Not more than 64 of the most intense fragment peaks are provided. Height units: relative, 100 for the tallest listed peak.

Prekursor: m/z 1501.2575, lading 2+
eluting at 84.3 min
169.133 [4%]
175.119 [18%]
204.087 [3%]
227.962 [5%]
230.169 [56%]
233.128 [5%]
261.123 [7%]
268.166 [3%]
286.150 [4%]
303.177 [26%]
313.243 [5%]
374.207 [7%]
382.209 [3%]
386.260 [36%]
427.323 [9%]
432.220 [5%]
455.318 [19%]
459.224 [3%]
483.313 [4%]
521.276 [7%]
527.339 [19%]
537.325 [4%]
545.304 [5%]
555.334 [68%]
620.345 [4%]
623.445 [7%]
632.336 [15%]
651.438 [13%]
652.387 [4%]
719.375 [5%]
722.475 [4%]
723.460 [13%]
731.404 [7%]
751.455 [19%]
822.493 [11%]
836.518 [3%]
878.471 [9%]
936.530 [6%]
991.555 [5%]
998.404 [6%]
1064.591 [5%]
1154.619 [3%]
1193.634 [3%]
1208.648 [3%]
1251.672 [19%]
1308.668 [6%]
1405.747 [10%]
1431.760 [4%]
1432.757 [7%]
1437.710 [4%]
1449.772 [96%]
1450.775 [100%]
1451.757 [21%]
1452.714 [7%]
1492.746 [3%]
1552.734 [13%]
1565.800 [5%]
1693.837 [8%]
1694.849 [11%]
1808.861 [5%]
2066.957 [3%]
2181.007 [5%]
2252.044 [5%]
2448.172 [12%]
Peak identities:
175.12  y1
230.17  whole tag
233.13  internal-PY-CO
261.12  internal-PY
268.17  internal-PVA
286.15  y2-NH3
303.18  y2
374.21  internal-PYL
382.21  internal-PVAN
432.22  y3
459.22  internal-PTPY
521.28  internal-PYLF
527.34  a2
537.33  b2-H2O
545.30  y4
555.33  b2
620.35  internal-PYLFV
632.34  y5
652.39  b3
719.38  internal-PTPYLF
723.46  a4
731.40  y6
751.46  b4
822.49  b5
878.47  y7
936.53  b6
991.56  y8
1064.59  b7
1154.62  y9
1193.63  b8
1251.67  y10
1308.67  b9
1431.76  y12-H2O
1432.76  y12-NH3
1437.71  b10
1449.77  y12
1450.78  y12+i
1492.75  parent-NH3^2
1552.73  b11
1693.84  y14
1694.85  y14+i
1808.86  y15
Match: [+229.1629]-PK[+100.0160]PVANQEDEDPTPYLFVSLEQR
Certainty: good
Not ruled out: n/a
Modifications: a TMT 6/10/11-plex tag on the N-terminus and succinylation on K2
Chemical formula: C131[13C]4H206N31[15N]O45
Monoisotopic mass: 3000.4919 Da

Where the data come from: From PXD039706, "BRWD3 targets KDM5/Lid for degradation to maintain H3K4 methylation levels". The sample was sourced from Drosophila melanogaster. Sample details: material: embryos; time: 18-24 h after egg laying; extract: anti-HA immunoprecipitation; mixed conditions: BRWD3-HA IP and Oregon-R control IP, 3 replicates each. Digestion was done with trypsin. These are HCD spectra acquired on Orbitrap Fusion.